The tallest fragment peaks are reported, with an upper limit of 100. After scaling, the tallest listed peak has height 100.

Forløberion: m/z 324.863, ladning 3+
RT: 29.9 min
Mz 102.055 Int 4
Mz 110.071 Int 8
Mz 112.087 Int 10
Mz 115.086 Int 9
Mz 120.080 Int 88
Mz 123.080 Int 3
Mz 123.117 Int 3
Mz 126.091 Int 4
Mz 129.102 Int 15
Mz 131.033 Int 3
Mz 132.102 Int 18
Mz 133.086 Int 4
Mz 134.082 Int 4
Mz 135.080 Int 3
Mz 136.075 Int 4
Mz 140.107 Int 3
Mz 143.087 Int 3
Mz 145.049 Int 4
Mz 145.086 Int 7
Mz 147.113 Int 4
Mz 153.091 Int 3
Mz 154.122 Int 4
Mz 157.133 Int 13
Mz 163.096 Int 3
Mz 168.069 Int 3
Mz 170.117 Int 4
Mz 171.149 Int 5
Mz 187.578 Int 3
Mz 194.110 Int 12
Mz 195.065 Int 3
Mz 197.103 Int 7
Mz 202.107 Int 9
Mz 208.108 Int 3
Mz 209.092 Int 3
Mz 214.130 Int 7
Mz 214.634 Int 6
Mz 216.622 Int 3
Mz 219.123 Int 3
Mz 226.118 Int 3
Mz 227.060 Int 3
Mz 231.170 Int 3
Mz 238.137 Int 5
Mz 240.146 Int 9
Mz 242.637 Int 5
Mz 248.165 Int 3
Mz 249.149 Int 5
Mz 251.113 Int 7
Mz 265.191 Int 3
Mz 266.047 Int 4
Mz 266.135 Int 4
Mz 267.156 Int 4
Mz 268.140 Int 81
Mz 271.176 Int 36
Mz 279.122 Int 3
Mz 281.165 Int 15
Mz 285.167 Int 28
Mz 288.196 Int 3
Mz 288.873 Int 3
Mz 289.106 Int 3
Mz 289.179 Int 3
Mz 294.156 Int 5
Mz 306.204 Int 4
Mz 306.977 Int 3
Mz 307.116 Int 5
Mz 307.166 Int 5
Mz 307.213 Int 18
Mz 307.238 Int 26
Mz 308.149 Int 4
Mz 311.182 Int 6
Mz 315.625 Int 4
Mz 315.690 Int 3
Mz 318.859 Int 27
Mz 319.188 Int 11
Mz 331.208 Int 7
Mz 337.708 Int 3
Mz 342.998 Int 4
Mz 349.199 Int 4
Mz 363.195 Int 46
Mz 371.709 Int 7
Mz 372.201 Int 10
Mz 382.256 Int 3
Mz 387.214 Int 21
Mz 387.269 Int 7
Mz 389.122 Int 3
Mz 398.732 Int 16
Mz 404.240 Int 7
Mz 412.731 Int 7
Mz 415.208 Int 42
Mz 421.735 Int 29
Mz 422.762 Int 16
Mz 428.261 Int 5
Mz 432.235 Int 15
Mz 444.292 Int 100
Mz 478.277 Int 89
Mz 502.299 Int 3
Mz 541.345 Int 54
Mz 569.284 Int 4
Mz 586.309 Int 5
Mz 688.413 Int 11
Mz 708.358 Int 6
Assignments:
| m/z | ion |
|---|---|
| 132.102 | y1 +L |
| 231.170 | y2 +V |
| 387.269 | y3 +R |
| 444.292 | y4 +G |
| 541.345 | y5 +P |
| 271.176 | y5^2 |
| 688.413 | y6 +F |
| 422.762 | y7^2 +R |
| 285.167 | b2 +QR |
| 143.087 | b2^2 |
| 432.235 | b3 +F |
| 216.622 | b3^2 |
| 586.309 | b5 +PG |
| 371.709 | b6^2 +R |
| 267.156 | b2-H2O |
| 268.140 | b2-NH3 |
| 134.082 | b2-H2O^2 |
| 415.208 | b3-NH3 |
| 208.108 | b3-NH3^2 |
| 569.284 | b5-NH3 |
| 363.195 | b6-NH3^2 |
| 412.731 | b7-NH3^2 |
| 404.240 | a3 |
| 318.859 | parent-H2O^3 |
| 319.188 | parent-NH3^3 |
| 214.130 | internal GR |
| 311.182 | internal PGR |
| 112.087 | R-NH3 immonium |
| 120.080 | F immonium |
Peptide call: QRFPGRVL, probability 99%
Molecular formula: C44H73N15O10; Matched intensity: 56%; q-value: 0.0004; Precursor neutral mass: 971.567 Da; Residues the ladder does not order: none

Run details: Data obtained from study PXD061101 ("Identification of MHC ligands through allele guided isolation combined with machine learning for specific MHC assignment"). Origin (species): Homo sapiens. Recorded for this sample: strain: LP-1; material: cell line MHC class I immunopeptides; extract: 50% acetonitrile C18 elution. These are peptides measured without any protease digest. Spectra from Q Exactive, fragmentation method HCD.